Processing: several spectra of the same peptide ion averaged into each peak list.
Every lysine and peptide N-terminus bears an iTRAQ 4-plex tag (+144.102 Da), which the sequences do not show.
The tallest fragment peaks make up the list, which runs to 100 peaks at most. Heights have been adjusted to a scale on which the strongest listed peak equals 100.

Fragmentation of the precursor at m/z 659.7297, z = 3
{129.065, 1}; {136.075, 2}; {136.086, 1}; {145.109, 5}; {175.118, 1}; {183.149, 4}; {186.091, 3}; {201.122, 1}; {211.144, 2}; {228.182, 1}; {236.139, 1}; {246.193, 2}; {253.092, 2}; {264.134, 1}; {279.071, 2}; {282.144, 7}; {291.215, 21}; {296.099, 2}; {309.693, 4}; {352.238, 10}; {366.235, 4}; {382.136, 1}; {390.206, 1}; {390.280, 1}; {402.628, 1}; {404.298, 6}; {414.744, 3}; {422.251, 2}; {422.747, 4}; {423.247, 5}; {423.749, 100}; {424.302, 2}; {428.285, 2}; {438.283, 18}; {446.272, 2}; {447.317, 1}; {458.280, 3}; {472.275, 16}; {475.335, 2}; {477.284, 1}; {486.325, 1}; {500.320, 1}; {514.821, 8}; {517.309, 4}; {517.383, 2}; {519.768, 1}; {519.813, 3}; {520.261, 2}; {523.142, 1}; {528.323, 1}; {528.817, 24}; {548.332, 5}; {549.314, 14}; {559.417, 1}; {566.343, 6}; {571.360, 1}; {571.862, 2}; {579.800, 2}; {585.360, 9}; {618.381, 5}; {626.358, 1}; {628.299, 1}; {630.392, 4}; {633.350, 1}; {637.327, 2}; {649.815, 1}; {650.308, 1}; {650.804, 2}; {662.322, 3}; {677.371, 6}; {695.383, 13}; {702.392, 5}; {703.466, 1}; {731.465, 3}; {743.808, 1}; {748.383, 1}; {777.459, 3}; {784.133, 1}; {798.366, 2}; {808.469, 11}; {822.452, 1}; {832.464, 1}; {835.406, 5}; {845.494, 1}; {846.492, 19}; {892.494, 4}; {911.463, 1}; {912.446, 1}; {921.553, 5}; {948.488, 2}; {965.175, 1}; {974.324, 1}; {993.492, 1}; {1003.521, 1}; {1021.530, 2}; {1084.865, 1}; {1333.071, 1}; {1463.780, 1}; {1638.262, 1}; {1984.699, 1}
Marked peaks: y1 291.22; y2 438.28; y3 566.34; y4 695.38; y5 808.47; y6 921.55; b3 618.38; b3^2 309.69; b4 731.47; b4^2 366.24; b5 846.49; b5^2 423.75; b6^2 472.28; b7^2 528.82; b8^2 585.36; y3-H2O 548.33; y3-NH3 549.31; y4-H2O 677.37; b2-H2O 486.33; b5-H2O^2 414.74; b7-H2O^2 519.81; a4 703.47; internal PL-CO 183.15; internal PL 211.14; whole tag 145.11
Best hit: SKNIDPLLLEQFK
Conf.: 99%
Formula: C83[13C]9H153N20[15N]3O24
Explained intensity: 65%

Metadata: Source organism: Plasmodium falciparum. MS2 fragmentation method: HCD.